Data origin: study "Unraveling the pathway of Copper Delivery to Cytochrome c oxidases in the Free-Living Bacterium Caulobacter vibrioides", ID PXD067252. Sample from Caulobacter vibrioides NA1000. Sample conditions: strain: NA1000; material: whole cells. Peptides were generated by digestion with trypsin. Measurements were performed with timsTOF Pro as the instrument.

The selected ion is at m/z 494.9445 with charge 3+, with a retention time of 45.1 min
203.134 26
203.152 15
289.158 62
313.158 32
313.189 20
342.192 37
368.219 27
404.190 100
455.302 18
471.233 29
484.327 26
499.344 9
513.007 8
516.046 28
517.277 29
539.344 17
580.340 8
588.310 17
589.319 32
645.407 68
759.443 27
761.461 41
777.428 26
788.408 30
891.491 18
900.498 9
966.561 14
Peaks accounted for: y3 +GGR = 289.158 | y4 +N(+0.98) = 404.190 | y5 +L = 517.277 | y6 +A = 588.310 | y9 +LAQ = 900.498 | b10 = 966.561 | int(LAQ) = 313.189
Assignment: VEALAVLAQALN(+0.98)GGR
Confidence: 80%
Other candidates: -